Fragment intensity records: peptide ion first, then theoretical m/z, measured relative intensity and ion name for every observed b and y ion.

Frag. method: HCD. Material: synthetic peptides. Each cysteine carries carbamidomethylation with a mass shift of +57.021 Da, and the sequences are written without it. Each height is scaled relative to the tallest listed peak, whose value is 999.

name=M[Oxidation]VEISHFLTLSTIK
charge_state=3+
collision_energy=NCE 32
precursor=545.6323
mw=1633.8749
147.113[859] y1
247.111[360] b2
260.197[300] y2
357.168[170] b6++
361.245[170] y3
376.154[250] b3
388.250[30] y7++
430.702[110] b7++
448.277[400] y4
489.238[30] b4
530.313[559] y9++
537.768[120] b9++
561.361[370] y5
573.830[599] y10++
576.270[160] b5
630.372[390] y11++
662.408[969] y6
694.893[949] y12++
713.329[90] b6
744.427[300] y13++
775.492[999] y7
860.397[40] b7
922.561[649] y8
973.481[40] b8
1059.620[90] y9
1146.652[120] y10
$$$$

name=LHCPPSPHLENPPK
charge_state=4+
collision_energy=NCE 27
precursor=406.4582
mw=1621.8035
147.113[100] y1
171.113[220] y3++
206.094[30] b3++
244.166[310] y2
251.150[699] b2
254.620[40] b4++
303.147[50] b5++
341.218[579] y3
346.663[70] b6++
349.198[20] y6++
372.533[20] y10+++
404.884[30] y11+++
411.181[999] b3
417.727[759] y7++
463.719[110] b8++
466.253[929] y8++
503.914[70] y13+++
508.234[160] b4
509.769[300] y9++
520.261[40] b9++
558.296[340] y10++
584.304[130] y5
584.782[110] b10++
606.822[70] y11++
641.803[50] b11++
697.388[300] y6
834.447[110] y7
931.500[80] y8
$$$$

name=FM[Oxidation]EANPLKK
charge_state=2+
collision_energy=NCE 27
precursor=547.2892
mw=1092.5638
147.113[190] y1
275.208[140] y2
295.111[270] b2
400.237[30] y7++
424.154[120] b3
473.755[430] y8++
485.345[210] y4
495.191[60] b4
599.388[120] y5
609.234[120] b5
670.425[250] y6
706.286[20] b6
799.467[999] y7
819.371[100] b7
946.503[90] y8
947.466[70] b8
$$$$

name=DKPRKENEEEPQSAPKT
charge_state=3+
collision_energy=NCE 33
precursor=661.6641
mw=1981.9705
120.066[70] y1
244.129[220] b2
248.160[210] y2
345.213[909] y3
364.701[360] y7++
416.250[110] y4
499.257[170] b8++
503.282[130] y5
563.778[270] b9++
628.299[799] b10++
728.394[749] y7
740.855[120] b12++
784.371[190] b13++
819.890[999] b14++
857.436[140] y8
870.432[989] y15++
986.479[120] y9
1255.591[120] b10
$$$$

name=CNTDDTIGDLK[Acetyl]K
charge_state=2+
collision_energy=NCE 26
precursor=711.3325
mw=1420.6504
147.113[230] y1
275.081[579] b2
317.218[320] y2
376.129[270] b3
430.302[220] y3
491.155[70] b4
545.329[60] y4
602.351[999] y5
606.182[150] b5
707.230[40] b6
715.435[420] y6
816.483[380] y7
820.314[60] b7
931.509[450] y8
1046.536[599] y9
1105.447[40] b10
1147.584[759] y10
1261.627[60] y11
$$$$

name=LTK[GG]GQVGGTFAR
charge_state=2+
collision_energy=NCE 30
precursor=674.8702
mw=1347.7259
175.119[80] y1
215.139[40] b2
246.156[40] y2
393.224[40] y3
457.277[160] b3
494.272[30] y4
551.294[70] y5
567.804[410] y10++
608.315[559] y6
618.328[330] y11++
642.357[50] b5
707.383[350] y7
741.425[60] b6
835.442[200] y8
892.464[999] y9
1134.601[200] y10
$$$$

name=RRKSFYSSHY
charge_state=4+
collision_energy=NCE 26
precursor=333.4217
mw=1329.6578
182.081[130] y1
221.156[20] b3++
225.806[20] b5+++
247.106[50] y4++
264.672[40] b4++
280.161[20] b6+++
319.140[509] y2
328.637[20] y5++
338.206[250] b5++
383.869[30] b9+++
406.172[430] y3
419.738[180] b6++
493.204[999] y4
506.770[140] b8++
656.267[90] y5
$$$$

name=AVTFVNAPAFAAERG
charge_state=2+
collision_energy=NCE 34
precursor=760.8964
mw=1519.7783
171.113[210] b2
232.140[70] y2
272.160[290] b3
361.183[80] y3
409.711[40] y8++
419.229[120] b4
432.220[90] y4
503.257[80] y5
518.297[30] b5
650.326[60] y6
703.377[30] b7
721.363[60] y7
818.416[999] y8
889.453[310] y9
1003.496[839] y10
1102.564[340] y11
1249.632[110] y12
1350.680[70] y13
$$$$

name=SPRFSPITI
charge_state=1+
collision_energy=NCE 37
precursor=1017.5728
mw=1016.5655
185.092[417] b2
233.150[384] y2
341.193[999] b3
346.234[110] y3
443.286[263] y4
488.262[121] b4
575.294[329] b5
833.488[230] y7
886.478[340] b8
930.541[110] y8
$$$$

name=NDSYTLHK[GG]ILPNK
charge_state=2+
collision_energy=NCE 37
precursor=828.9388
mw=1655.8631
147.113[110] y1
230.077[330] b2
261.156[350] y2
317.109[150] b3
358.208[999] y3
471.293[180] y4
589.356[50] y9++
826.515[100] y6
831.363[200] b7
963.573[140] y7
1073.501[270] b8
1177.705[70] y9
1186.585[230] b9
1299.669[140] b10
$$$$

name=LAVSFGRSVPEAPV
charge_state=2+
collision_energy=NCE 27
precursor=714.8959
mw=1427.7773
185.128[80] b2
215.139[999] y2
284.197[20] b3
286.176[130] y3
512.271[210] y5
572.311[20] b11++
607.830[30] b12++
656.356[10] b13++
818.452[20] b8
911.495[40] y9
917.520[320] b9
1058.563[30] y10
1143.616[120] b11
1145.595[60] y11
1214.653[500] b12
1244.663[20] y12
$$$$

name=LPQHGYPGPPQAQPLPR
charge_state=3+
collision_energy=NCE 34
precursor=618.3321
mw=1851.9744
175.119[80] y1
211.144[20] b2
241.658[50] y4++
272.172[160] y2
348.677[30] b6++
385.256[30] y3
425.714[90] b8++
453.761[130] y8++
474.240[100] b9++
476.262[60] b4
482.309[729] y4
502.288[490] y9++
522.767[30] b10++
533.283[70] b5
579.325[80] y11++
586.796[40] b11++
610.367[190] y5
622.315[30] b12++
681.404[390] y6
696.346[460] b6
809.463[180] y7
850.421[789] b8
906.516[999] y8
947.473[40] b9
1003.568[40] y9
1060.590[40] y10
1157.643[40] y11
1172.585[30] b11
$$$$

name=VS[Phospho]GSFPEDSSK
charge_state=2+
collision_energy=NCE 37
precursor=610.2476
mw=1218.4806
147.113[120] y1
234.145[40] y2
267.074[40] b2
321.177[170] y3
331.653[60] y6++
436.204[190] y4
565.246[80] y5
662.299[999] y6
809.368[120] y7
896.400[30] y8
953.421[40] y9
$$$$